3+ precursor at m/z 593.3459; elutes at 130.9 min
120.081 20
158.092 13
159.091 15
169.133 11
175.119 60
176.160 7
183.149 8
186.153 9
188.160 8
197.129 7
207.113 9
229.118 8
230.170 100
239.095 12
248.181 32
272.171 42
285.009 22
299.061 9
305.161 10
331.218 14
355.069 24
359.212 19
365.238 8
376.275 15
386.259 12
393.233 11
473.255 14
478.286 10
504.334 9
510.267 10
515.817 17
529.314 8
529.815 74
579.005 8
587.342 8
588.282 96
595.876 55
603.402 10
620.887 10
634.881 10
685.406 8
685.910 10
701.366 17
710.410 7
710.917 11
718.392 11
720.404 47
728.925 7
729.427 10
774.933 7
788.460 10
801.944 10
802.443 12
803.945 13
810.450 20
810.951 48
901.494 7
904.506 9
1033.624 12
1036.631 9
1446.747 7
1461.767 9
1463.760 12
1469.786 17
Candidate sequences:
1. (+229.16)-ENDIK(+229.16)PLTSFR (firm, 99%)
Molecular formula: C74[13C]8H134N18[15N]2O23
Calculated mass: 1777.0140 Da
Explained intensity: 54%
Cleavages seen: 9 of 10
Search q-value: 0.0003
Source protein: Delta(14)-sterol reductase LBR (LBR, Q14739)
Position in protein: 51-61
Species: Homo sapiens
Measured neutral mass: 1777.016 Da
Residues the ladder does not order: P6-L7
Labelled peaks:
* 120.08 = imm(F)
* 158.09 = y(1)-NH3
* 175.12 = y(1)
* 229.12 = internal DI
* 230.17 = tag ion
* 305.16 = y(2)-NH3
* 331.22 = a(1)
* 359.21 = b(1)
* 473.26 = b(2)
* 510.27 = y(4)
* 529.82 = b(5)++
* 587.34 = precursor-H2O+++
* 588.28 = b(3)
* 595.88 = y(8)++
* 634.88 = b(7)++
* 685.41 = b(8)++
* 685.91 = b(8)++ M+1
* 701.37 = b(4)
* 710.41 = y(10)++
* 710.92 = y(10)++ M+1
* 720.40 = y(6)
* 728.93 = b(9)++
* 729.43 = b(9)++ M+1

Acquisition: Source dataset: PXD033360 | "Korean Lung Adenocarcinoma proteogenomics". Derived from Homo sapiens. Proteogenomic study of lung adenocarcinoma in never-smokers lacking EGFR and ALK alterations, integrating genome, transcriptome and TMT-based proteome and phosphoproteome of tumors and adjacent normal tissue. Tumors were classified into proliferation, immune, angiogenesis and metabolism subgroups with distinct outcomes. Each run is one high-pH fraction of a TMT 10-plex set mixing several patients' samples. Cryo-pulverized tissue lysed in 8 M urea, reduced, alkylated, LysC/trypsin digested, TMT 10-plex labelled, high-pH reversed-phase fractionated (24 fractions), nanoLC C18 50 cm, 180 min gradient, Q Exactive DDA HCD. Recorded for this sample: material: lung tissue; clinical group: never-smoker lung adenocarcinoma without EGFR or ALK alteration; extract: tryptic peptides, high-pH reversed-phase fraction, global proteome; fraction: 22. The digesting enzyme was trypsin. For these measurements the instrument was Q Exactive and fragmentation was done by HCD.